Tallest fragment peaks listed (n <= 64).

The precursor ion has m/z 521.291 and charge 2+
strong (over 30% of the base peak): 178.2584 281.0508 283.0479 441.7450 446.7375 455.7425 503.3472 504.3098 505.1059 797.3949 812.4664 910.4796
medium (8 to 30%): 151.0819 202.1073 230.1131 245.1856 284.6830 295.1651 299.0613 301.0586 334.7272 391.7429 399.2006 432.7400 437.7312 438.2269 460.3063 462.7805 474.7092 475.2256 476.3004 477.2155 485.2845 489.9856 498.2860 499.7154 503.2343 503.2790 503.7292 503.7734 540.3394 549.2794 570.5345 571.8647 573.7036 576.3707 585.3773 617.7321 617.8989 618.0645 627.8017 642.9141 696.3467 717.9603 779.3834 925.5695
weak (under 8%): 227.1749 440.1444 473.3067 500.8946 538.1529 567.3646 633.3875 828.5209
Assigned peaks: 245.19 is y2 | 812.47 is y6 | 230.11 is b2 | 549.28 is b4 | 696.35 is b5 | 797.39 is b6 | 399.20 is b6^2 | 910.48 is b7 | 455.74 is b7^2 | 227.17 is y2-18 | 779.38 is b6-18 | 446.74 is b7-18^2
Plausible peptides:
- TQYRFTII, probability 0.99
PTMs: none
Chemical formula: C49H76N12O13
Calculated monoisotopic mass: 1040.5655 Da
Backbone bonds with an ion: 5 of 7
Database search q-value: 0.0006
Protein: Embigin (EMB, Q6PCB8)
Precursor neutral mass: 1040.567 Da

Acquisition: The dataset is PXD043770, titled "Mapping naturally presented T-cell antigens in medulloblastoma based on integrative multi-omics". Material from Homo sapiens was analysed. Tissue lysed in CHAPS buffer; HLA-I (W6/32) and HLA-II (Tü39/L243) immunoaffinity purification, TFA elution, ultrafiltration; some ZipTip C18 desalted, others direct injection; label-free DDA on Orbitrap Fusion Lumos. The sample: material: brain tumor tissue; clinical group: medulloblastoma; extract: HLA class I immunoprecipitation (W6/32). Protease: none. The mass spectrometer used was Orbitrap Fusion Lumos, with CID as the fragmentation method.